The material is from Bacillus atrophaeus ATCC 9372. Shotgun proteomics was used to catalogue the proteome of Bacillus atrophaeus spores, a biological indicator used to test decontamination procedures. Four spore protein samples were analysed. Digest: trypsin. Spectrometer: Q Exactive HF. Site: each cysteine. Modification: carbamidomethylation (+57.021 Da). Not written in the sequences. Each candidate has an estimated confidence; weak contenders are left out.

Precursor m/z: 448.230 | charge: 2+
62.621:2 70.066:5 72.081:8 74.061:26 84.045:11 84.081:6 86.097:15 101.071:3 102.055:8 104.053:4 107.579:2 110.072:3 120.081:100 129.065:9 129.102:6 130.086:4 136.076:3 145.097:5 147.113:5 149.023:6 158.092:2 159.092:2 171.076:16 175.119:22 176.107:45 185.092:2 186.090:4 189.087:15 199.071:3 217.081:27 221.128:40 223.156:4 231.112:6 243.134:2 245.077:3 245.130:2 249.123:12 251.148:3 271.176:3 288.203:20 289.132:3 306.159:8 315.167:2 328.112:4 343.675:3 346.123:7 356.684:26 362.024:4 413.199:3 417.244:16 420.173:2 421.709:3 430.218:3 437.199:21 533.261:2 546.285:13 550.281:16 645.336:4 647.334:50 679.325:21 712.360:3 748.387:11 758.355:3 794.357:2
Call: FTTEELR (99%)
Mods: none
Theoretical neutral mass: 894.4447 Da
Matched intensity: 52%
Bond coverage: 6 of 6
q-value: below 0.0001
Source protein: 4-deoxy-L-threo-5-hexosulose-uronate ketol-isomerase (kduI, A0ABM5LXV4)
Protein positions: 15-21
Taxon: Bacillus atrophaeus
Precursor neutral mass: 894.445 Da
Residues the ladder does not order: none
Explained peaks: 120.081 -> imm F | 647.334 -> y5 | 221.128 -> a2 | 74.061 -> imm T | 175.119 -> y1 | 288.203 -> y2 | 417.244 -> y3 | 86.097 -> imm L/I | 546.285 -> y4 | 249.123 -> b2 | 84.045 -> imm E-H2O | 748.387 -> y6 | 102.055 -> imm E | 231.112 -> b2-H2O | 271.176 -> y2-NH3 | 315.167 -> y5-H2O^2 | 158.092 -> y1-NH3 | 243.134 -> int EL
Looks chimeric with: TDEIMMR (2+, m/z 448.20): 217.081 -> b2 | 306.159 -> y2 | 346.123 -> b3 | 437.199 -> y3 | 550.281 -> y4 | 679.325 -> y5 | 794.357 -> y6